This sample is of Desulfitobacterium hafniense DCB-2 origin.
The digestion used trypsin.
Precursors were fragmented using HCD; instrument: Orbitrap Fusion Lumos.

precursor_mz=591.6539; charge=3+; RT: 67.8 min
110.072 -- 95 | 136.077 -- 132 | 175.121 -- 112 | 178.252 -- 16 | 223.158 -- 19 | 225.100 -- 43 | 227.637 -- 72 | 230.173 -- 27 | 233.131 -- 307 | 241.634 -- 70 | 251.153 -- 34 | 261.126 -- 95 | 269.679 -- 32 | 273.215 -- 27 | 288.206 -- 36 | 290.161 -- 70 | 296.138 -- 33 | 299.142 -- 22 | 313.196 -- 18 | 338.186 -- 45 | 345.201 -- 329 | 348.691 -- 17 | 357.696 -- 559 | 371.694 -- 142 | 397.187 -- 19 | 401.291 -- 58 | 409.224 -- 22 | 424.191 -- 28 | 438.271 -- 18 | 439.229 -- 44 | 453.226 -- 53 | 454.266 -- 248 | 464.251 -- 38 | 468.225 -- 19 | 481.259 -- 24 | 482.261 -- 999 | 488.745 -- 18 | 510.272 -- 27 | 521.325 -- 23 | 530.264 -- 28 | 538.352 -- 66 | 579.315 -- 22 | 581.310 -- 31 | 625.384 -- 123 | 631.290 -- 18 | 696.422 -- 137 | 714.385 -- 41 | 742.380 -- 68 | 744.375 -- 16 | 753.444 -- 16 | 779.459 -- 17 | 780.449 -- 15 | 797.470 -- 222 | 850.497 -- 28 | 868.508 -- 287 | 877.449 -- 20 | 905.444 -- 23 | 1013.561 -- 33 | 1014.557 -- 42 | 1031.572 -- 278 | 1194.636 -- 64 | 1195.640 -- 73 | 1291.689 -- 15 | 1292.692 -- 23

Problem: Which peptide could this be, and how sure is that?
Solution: {"(tmt)-DHPYYATASHLLR": "high, 99%"}

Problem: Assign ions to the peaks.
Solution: 110.072 -> H immonium | 136.077 -> Y immonium | 175.121 -> y1 | 223.158 -> int HL-CO | 225.100 -> int SH | 230.173 -> cleaved tag | 233.131 -> int PY-CO | 241.634 -> b2^2 | 251.153 -> int HL | 261.126 -> int PY | 269.679 -> y4^2 | 288.206 -> y2 | 290.161 -> b3^2 | 296.138 -> int ASH | 313.196 -> y5^2 | 338.186 -> int SHL | 345.201 -> b1 | 371.694 -> b4^2 | 397.187 -> int TASH | 401.291 -> y3 | 409.224 -> int ASHL | 424.191 -> int PYY | 453.226 -> b5^2 | 454.266 -> a2 | 464.251 -> b2-H2O | 482.261 -> b2 | 488.745 -> b6^2 | 521.325 -> y4-NH3 | 530.264 -> b7-H2O^2 | 538.352 -> y4 | 579.315 -> b3 | 625.384 -> y5 | 696.422 -> y6 | 714.385 -> a4 | 742.380 -> b4 | 779.459 -> y7-H2O | 780.449 -> y7-NH3 | 797.470 -> y7 | 850.497 -> y8-H2O | 868.508 -> y8 | 877.449 -> a5 | 905.444 -> b5 | 1013.561 -> y9-H2O | 1014.557 -> y9-H2O isotope | 1031.572 -> y9 | 1194.636 -> y10 | 1195.640 -> y10 isotope | 1291.689 -> y11 | 1292.692 -> y11 isotope

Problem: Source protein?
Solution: Phosphoribulokinase/uridine kinase (Dhaf_3054, B8G016), residues 422 to 434.

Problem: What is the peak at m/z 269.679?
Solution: m/z 269.679, ion y4^2, the last 4 residues (HLLR), charge 2+.